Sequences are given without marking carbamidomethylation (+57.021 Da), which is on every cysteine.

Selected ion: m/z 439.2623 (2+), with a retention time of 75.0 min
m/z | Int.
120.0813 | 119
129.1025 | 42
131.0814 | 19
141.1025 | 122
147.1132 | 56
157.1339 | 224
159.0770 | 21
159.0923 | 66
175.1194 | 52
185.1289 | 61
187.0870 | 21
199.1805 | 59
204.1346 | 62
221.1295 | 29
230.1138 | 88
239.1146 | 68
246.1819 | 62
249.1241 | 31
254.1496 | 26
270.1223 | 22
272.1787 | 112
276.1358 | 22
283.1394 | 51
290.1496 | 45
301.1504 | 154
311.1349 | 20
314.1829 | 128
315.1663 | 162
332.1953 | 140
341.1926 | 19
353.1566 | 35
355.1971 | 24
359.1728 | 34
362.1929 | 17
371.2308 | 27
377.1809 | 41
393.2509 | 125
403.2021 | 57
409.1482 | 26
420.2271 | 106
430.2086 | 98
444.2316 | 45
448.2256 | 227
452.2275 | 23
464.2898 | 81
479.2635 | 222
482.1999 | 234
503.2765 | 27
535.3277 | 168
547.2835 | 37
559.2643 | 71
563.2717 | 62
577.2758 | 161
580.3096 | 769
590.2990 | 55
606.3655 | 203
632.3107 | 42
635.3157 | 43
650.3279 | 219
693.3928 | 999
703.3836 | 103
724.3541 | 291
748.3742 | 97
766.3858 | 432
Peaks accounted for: {"y(1)": 147.1132, "y(2)": 246.1819, "y(3)": 393.2509, "y(4)": 464.2898, "y(5)": 535.3277, "y(6)": 606.3655, "y(7)": 693.3928, "b(2)": 185.1289, "y(1)-18": 129.1025, "b(3)-18": 254.1496, "a(2)": 157.1339, "internal SAA": 230.1138, "internal AAF": 290.1496, "internal SAAA": 301.1504, "immonium F": 120.0813}
Candidate: ALSAAAFVK (0.99)
PTMs: none | Monoisotopic mass: 876.5069 Da | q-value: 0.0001 | Protein match: aconitate hydratase (BN1205_067770, B9Q836) | Residues: 761-769 | Organism: Toxoplasma gondii

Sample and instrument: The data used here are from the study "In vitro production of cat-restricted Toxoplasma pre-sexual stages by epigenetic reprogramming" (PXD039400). The study's record names Homo sapiens and Toxoplasma gondii RH. The sample: strain: RH AP2XII-1 mAID / AP2XI-2 mAID; material: infected human foreskin fibroblast cells; genotype: AP2XII-1 and AP2XI-2 conditional double knockdown (auxin-inducible degron); treatment: indole-3-acetic acid (AP2 depletion); time: 48 h; medium: DMEM with 10% fetal bovine serum. The digestion used trypsin. Spectra were acquired on Q Exactive HF.